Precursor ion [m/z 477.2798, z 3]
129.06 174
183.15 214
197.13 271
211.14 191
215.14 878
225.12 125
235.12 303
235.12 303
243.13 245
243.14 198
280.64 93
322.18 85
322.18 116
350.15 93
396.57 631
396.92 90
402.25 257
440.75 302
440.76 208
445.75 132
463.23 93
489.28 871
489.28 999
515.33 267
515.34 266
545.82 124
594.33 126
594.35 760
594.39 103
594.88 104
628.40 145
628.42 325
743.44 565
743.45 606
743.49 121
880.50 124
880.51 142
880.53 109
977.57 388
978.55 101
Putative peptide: EIPLPHDLLLNR
Estimated confidence: 0.99
Calculated monoisotopic mass: 1428.8089 Da; Precursor error: +6.1 ppm; Matched intensity: 57%; Bonds covered: 8 of 11; From protein: Photosystem I P700 chlorophyll a apoprotein A1 (psaA, P12154); Position in protein: 236-247; Order not fixed by the main ion series: E1-I2, L10-R12
Annotation: 215.14 [a2], 225.12 [b2-H2O], 235.12 [internal PH], 243.14 [b2], 322.18 [b3-H2O], 350.15 [internal PHD], 396.57 [y10+++], 402.25 [y3], 440.75 [y7++], 463.23 [internal LPHD], 489.28 [y8++], 515.33 [y4], 545.82 [y9++], 594.35 [y10++], 628.42 [y5], 743.44 [y6], 880.50 [y7], 977.57 [y8]

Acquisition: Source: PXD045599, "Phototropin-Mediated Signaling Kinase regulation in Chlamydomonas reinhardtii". Species of origin: Chlamydomonas reinhardtii. The digestion used trypsin. These spectra were measured on TripleTOF 5600.